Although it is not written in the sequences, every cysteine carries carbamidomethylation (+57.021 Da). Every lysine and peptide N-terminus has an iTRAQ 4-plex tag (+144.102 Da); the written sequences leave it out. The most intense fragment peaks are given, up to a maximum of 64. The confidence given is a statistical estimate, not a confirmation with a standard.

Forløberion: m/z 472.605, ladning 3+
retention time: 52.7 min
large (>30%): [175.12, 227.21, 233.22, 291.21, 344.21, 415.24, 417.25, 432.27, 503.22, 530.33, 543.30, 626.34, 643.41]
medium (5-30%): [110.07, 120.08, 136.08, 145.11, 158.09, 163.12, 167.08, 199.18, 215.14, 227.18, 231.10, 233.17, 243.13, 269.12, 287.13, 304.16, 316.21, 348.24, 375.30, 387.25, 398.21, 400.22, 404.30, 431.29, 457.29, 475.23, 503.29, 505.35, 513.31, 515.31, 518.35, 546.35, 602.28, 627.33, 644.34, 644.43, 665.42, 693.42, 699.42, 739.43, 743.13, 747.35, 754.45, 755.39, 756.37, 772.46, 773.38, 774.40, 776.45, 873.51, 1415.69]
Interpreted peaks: 175.12 (y1 +R) | 304.16 (y2 +E) | 417.25 (y3 +L) | 530.33 (y4 +L) | 643.41 (y5 +L) | 772.46 (y6 +E) | 873.51 (y7 +T) | 344.21 (b2 +AQ) | 415.24 (b3 +A) | 543.30 (b4 +Q) | 158.09 (y1-NH3) | 287.13 (y2-NH3) | 400.22 (y3-NH3) | 513.31 (y4-NH3) | 754.45 (y6-H2O) | 398.21 (b3-NH3) | 626.34 (b5-H2O) | 627.33 (b5-NH3) | 755.39 (b6-H2O) | 316.21 (a2) | 387.25 (a3) | 515.31 (a4) | 199.18 (internal LL-CO) | 215.14 (internal EL-CO) | 227.18 (internal LL) | 231.10 (internal TE) | 243.13 (internal EL) | 145.11 (whole tag)
Potential peptides:
#1 AQAQTELLLER: firm, 99%
Molecular formula: C58[13C]3H106N17[15N]O20 | Calculated monoisotopic mass: 1414.7902 Da | Share of listed intensity explained: 55% | From protein: IspA protein (ispA, A0A1D3FGE2) | Order not fixed by the main ion series: A1-Q2

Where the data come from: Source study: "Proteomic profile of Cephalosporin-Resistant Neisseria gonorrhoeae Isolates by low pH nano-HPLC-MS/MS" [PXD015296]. The sample was prepared from Neisseria gonorrhoeae. Recorded for this sample: material: cells; medium: GC agar; time: 20 h growth; extract: whole-cell lysate, tryptic peptides; itraq channels: reference strain ATCC 49226 (114) and three cephalosporin-resistant clinical isolates (115, 116, 117). Digestion enzyme: trypsin. The instrument used was Q Exactive.